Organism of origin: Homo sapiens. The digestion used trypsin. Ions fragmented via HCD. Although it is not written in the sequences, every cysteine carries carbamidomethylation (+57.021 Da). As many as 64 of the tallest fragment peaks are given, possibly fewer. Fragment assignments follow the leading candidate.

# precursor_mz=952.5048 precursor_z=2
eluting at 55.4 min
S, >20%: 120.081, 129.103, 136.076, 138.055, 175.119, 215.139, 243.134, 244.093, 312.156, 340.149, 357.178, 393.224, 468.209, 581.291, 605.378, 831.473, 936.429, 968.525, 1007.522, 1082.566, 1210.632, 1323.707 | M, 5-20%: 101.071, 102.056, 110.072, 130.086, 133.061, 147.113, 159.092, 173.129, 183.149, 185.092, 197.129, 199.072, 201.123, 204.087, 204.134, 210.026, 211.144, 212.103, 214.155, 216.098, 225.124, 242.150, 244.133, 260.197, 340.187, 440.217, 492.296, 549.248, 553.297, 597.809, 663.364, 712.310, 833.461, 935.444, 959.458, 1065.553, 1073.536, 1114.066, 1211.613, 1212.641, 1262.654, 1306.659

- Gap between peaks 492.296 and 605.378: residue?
  The gap comes to 113.082. The residue that fits is leucine or isoleucine (L/I), residue mass 113.084.

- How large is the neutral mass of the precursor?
  1902.995 Da; that is (m/z − 1.00728) times 2.

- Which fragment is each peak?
  175.119: y1
393.224: y3
492.296: y4
605.378: y5
831.473: y7
968.525: y8
1082.566: y9
1210.632: y10
1323.707: y11
225.124: b2
340.149: b3
468.209: b4
581.291: b5
1073.536: b9
1065.553: y9-NH3
197.129: a2
312.156: a3
553.297: a5
214.155: internal QI-CO
215.139: internal EI-CO
216.098: internal DQ-CO
242.150: internal QI
243.134: internal EI
244.093: internal DQ
340.187: internal PEI
357.178: internal LDQ
101.071: immonium Q
102.056: immonium E
110.072: immonium H
120.081: immonium F

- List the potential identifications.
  {"(pyro)-QLDQILQNHPEIVFAR": "very strong, 99%"}

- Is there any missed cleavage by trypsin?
  Missed sites: 0.

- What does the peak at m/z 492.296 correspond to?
  m/z 492.296 corresponds to y4, i.e. the last 4 residues (VFAR), charge 1+.

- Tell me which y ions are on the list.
  y1, y3, y4, y5, y7, y8, y9, y10 and y11.